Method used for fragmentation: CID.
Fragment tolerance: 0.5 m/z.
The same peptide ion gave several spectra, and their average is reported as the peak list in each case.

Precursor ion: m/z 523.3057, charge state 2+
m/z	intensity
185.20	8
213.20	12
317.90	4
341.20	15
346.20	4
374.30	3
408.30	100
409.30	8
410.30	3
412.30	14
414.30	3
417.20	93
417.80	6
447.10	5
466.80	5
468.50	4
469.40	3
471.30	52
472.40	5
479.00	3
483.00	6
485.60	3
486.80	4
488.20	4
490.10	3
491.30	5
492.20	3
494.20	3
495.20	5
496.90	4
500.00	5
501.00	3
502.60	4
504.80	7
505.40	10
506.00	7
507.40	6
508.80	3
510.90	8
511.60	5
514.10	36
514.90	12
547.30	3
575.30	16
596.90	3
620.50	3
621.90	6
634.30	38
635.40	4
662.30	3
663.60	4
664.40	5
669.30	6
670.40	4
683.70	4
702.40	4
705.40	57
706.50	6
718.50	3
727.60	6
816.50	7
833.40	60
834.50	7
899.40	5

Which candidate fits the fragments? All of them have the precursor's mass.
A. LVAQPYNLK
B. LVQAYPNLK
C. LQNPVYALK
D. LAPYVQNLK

Answer B: LVQAYPNLK. Matched b and y ions by option: 9 for A, 13 for B, 4 for C and 5 for D.

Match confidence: confident, 99%
Peak labels: 185.20 [a2]; 213.20 [b2]; 341.20 [b3]; 374.30 [y3]; 412.30 [b4]; 417.20 [y7 2+]; 471.30 [y4]; 472.40 [y4 isotope]; 514.10 [p-H2O 2+]; 547.30 [a5]; 575.30 [b5]; 634.30 [y5]; 635.40 [y5 isotope]; 705.40 [y6]; 706.50 [y6 isotope]; 816.50 [y7-NH3]; 833.40 [y7]; 834.50 [y7 isotope]; 899.40 [b8]